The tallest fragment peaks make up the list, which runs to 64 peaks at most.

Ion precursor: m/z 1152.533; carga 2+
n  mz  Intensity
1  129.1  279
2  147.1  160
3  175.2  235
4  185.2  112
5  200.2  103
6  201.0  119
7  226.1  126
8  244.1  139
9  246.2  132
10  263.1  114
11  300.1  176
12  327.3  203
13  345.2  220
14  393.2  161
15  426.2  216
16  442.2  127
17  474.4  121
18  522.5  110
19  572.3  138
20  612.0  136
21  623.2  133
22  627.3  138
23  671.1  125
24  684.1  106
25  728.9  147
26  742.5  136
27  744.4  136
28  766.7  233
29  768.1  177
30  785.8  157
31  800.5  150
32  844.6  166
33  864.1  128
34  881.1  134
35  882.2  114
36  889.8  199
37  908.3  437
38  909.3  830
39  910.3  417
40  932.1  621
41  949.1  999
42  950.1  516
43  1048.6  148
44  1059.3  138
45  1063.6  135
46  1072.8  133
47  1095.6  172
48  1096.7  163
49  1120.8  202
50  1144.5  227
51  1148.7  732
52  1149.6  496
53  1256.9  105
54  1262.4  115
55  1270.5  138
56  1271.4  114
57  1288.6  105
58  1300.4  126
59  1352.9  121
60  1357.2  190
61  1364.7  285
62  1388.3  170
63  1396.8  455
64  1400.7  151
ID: GSVTVFDSQGNAHDM(ox)SVYFVK (fairly confident)
Theoretical neutral mass: 2303.0528 Da | Share of listed intensity explained: 14% | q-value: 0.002 | Neutral mass: 2303.051 Da | Residues the ladder does not order: G1-V3, V5-H13, D14-M15, S16-Y18
Assigned peaks:
| m/z | ion |
|---|---|
| 129.1 | y1-H2O |
| 147.1 | y1 |
| 226.1 | b3-H2O |
| 244.1 | b3 |
| 246.2 | y2 |
| 327.3 | b4-H2O |
| 345.2 | b4 |
| 393.2 | y3 |
| 426.2 | b5-H2O |
| 742.5 | y6 |
| 1300.4 | b13 |

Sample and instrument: The peptides come from proteins digested with trypsin. Fragmentation was carried out by HCD, with Orbitrap Fusion as the instrument. Low-resolution MS/MS; allow 0.5 m/z on fragment masses.